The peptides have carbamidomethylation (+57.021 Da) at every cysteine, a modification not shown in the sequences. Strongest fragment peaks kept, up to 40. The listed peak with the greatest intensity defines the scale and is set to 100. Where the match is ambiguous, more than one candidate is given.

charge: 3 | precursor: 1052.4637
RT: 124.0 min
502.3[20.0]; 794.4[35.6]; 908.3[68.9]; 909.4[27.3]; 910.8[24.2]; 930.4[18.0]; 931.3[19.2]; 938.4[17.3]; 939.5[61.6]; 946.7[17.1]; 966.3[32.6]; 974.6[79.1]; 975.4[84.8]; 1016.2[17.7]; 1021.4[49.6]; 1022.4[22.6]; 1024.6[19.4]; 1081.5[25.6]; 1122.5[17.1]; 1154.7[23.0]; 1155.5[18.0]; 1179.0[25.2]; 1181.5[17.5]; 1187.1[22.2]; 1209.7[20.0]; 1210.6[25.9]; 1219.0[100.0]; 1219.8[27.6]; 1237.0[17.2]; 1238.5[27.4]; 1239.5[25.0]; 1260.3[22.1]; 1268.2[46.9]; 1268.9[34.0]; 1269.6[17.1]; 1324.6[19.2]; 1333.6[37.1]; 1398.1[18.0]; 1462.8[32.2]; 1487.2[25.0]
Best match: MTEEEVEM[Oxidation]LVAGHEDSNGCINYEAFVR[Label:13C(6)15N(4)]
Confidence: 95%
Lower-ranked matches: none
Mods: oxidation on M8 and a heavy SILAC label on R27
Molecular formula: C125[13C]6H201N31[15N]4O49S3
Error: +4.3 ppm
Matched intensity: 58%
Bonds covered: 14 of 26
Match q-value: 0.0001
Organism: Homo sapiens
Stretches of unproven order: M1-E4, H13-N17, G18-C19, Y22-E23, A24-R27
Assignments: [(502.3, "y(4)"), (794.4, "y(6)"), (908.3, "y(7)"), (909.4, "y(7) M+1"), (910.8, "y(15)^2+"), (930.4, "y(16)-H2O^2+"), (939.5, "y(16)^2+"), (974.6, "y(17)^2+"), (1021.4, "y(8)"), (1022.4, "y(8) M+1"), (1024.6, "y(18)^2+"), (1081.5, "y(19)^2+"), (1154.7, "y(20)^2+"), (1181.5, "y(9) or b(21)^2+"), (1219.0, "y(21)^2+"), (1238.5, "y(10)"), (1239.5, "y(10) M+1"), (1268.2, "y(22)^2+"), (1333.6, "y(23)^2+")]

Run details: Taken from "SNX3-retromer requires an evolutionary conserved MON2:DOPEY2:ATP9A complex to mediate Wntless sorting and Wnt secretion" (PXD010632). This sample is of Homo sapiens origin. The sample: strain: RPE-1; material: cell lysate; extract: GFP nanotrap immunoprecipitation; silac channels: GFP (light), GFP-SNX3 (medium), GFP-SNX12 (heavy). Digestion was done with trypsin. Fragmentation by CID; spectra measured on LTQ Orbitrap Velos. Low-resolution MS/MS; allow 0.5 m/z on fragment masses.